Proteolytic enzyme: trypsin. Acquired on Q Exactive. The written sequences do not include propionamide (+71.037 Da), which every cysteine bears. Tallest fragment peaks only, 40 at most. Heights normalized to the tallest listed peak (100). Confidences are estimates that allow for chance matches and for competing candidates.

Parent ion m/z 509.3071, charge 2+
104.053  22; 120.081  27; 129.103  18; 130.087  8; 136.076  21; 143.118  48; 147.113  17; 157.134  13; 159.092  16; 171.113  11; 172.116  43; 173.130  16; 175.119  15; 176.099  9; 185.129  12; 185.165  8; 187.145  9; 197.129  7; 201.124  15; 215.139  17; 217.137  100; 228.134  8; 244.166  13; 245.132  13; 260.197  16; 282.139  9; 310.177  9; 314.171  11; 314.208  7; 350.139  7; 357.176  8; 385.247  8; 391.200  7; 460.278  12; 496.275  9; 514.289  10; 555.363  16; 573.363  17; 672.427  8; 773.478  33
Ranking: {"MITVIAEIK": 0.99}
Share of listed intensity explained: 43%; Backbone bonds with an ion: 6 of 8; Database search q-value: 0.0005; Measured neutral mass: 1016.600 Da; Residues whose order the peaks leave open: M1-I2, A6-E7
Peak assignments: [(217.137, "a2"), (773.478, "y7"), (104.053, "Imm-M"), (129.103, "y1-H2O"), (147.113, "y1"), (573.363, "y5"), (260.197, "y2"), (245.132, "b2"), (460.278, "y4"), (314.171, "IAE internal"), (130.087, "y1-NH3"), (672.427, "y6"), (385.247, "TVIA internal"), (314.208, "ITV internal")]